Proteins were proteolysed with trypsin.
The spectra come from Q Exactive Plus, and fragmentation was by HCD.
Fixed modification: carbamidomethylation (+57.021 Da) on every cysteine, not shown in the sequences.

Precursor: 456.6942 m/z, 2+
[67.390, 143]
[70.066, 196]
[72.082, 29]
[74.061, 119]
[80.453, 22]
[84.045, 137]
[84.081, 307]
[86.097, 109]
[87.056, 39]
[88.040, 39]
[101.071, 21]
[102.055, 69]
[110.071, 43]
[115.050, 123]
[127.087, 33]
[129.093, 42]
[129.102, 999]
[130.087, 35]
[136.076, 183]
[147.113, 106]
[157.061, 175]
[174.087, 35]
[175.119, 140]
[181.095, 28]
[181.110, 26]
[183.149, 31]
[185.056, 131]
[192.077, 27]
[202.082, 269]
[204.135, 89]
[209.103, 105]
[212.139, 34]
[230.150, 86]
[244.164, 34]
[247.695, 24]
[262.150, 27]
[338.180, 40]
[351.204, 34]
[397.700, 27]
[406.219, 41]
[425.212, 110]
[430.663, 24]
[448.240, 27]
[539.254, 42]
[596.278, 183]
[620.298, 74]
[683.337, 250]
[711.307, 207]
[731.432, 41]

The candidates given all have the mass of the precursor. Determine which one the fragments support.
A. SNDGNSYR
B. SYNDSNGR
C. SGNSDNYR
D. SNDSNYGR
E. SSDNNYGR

Option A.

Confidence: firm
Matched peaks: 87.056: immonium N; 88.040: immonium D; 136.076: immonium Y; 174.087: a2; 175.119: y1; 185.056: b2-17; 202.082: b2; 338.180: y2; 425.212: y3; 539.254: y4; 596.278: y5; 711.307: y6